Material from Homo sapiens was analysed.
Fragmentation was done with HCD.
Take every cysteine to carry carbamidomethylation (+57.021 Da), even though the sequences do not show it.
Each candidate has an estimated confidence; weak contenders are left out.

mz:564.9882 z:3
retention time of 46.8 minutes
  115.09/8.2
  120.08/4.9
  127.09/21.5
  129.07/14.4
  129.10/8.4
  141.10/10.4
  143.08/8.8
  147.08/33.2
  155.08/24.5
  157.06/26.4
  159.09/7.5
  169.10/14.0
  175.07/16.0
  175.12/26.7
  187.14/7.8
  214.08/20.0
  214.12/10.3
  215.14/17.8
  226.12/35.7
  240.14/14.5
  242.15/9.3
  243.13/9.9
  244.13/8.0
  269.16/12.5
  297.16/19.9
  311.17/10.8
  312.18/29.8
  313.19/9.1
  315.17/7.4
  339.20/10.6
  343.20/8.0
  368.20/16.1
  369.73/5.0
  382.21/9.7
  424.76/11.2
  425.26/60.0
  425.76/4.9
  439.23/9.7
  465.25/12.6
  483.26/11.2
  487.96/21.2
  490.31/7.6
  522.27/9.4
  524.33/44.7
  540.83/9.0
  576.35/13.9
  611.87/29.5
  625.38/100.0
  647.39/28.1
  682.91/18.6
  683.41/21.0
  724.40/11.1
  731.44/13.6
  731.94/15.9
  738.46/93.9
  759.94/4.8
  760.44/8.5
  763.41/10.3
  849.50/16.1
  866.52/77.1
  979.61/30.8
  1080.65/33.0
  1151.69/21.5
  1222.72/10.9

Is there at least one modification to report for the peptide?
Modifications to report: none.

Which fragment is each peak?
175.12 (y1 +R), 312.18 (y2 +H), 425.26 (y3 +L), 524.33 (y4 +V), 625.38 (y5 +T), 313.19 (y5++), 738.46 (y6 +L), 369.73 (y6++), 866.52 (y7 +Q), 979.61 (y8 +L), 490.31 (y8++), 1080.65 (y9 +T), 540.83 (y9++), 1151.69 (y10 +A), 576.35 (y10++), 1222.72 (y11 +A), 611.87 (y11++), 647.39 (y12++ +A), 682.91 (y13++ +A), 731.44 (y14++ +P), 487.96 (y14+++), 759.94 (y15++ +G), 175.07 (b2 +SS), 849.50 (y7-NH3), 424.76 (y7-H2O++), 157.06 (b2-H2O), 214.08 (b3-H2O), 147.08 (a2), 115.09 (int AA-CO), 127.09 (int GP-CO), 141.10 (int PA-CO), 143.08 (int AA), 155.08 (int GP), 169.10 (int PA), 187.14 (int TL-CO), 214.12 (int AAA), 215.14 (int TL), 226.12 (int GPA), 240.14 (int PAA), 242.15 (int LQ), 244.13 (int AAT), 297.16 (int GPAA), 311.17 (int PAAA), 315.17 (int AAAT), 343.20 (int TLQ), 382.21 (int PAAAA), 483.26 (int PAAAAT), 683.41 (y13++ M+1), 731.94 (y14++ M+1), 760.44 (y15++ M+1)

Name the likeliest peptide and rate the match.
SSGPAAAATLQLTVLHR
P(correct): 99%
Also possible: none